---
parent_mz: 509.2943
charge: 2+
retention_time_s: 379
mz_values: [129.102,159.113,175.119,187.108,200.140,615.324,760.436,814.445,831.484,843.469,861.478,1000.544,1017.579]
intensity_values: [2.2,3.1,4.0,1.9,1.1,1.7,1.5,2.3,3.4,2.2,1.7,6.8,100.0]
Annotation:
175.119 → y1
760.436 → y6
831.484 → y7
187.108 → b2
843.469 → b8
615.324 → y5-NH3
159.113 → a2
1017.579 → prec
Interpretation: SVAKETARR (90%)
PTMs: none
Formula: C41H76N16O14
Calculated monoisotopic mass: 1016.5727 Da
Mass error: +1.3 ppm
Cleavages seen: 3 of 8
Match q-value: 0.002
Protein match: SNARE-associated protein Snapin (SNAPIN, O95295)
Protein positions: 112-120
Residues the ladder does not order: S1-V2, K4-R8

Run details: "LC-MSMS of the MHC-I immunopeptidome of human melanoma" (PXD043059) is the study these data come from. Species of origin: Homo sapiens. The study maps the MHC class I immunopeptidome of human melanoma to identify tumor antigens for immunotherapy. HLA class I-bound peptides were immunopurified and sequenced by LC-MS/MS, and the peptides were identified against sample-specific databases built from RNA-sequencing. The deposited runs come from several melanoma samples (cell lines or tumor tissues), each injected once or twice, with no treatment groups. Conditions of this sample: extract: MHC class I immunoprecipitated peptides. The samples were not digested with a protease. The instrument used was orbitrap.